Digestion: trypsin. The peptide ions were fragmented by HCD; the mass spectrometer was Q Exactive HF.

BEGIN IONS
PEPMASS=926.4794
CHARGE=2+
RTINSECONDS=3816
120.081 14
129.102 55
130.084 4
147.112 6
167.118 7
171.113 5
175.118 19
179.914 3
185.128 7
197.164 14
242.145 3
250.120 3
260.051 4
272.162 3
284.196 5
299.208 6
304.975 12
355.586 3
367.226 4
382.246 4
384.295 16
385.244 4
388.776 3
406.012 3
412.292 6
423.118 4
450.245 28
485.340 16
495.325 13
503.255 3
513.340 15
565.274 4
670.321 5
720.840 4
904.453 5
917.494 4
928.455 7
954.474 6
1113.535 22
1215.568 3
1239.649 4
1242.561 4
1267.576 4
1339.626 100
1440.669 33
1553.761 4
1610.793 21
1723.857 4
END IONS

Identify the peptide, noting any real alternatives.
KLGITPEGQSYLDQFR (confident)

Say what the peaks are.
120.081 -> F immonium | 171.113 -> internal LG | 175.118 -> y_1 | 272.162 -> internal GIT | 284.196 -> internal LGI | 299.208 -> b_3 | 384.295 -> a_4 | 385.244 -> internal LGIT | 412.292 -> b_4 | 450.245 -> y_3 | 495.325 -> b_5-H2O | 513.340 -> b_5 | 565.274 -> y_4 | 670.321 -> y_11^2 | 720.840 -> y_12^2 | 928.455 -> y_7 | 1113.535 -> y_9 | 1242.561 -> y_10 | 1339.626 -> y_11 | 1440.669 -> y_12 | 1553.761 -> y_13 | 1610.793 -> y_14 | 1723.857 -> y_15

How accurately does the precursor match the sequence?
The theoretical m/z is 926.4836, which gives an error of -4.5 ppm.

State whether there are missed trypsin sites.
missed=1; after K1.

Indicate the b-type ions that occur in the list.
b3, b4 and b5.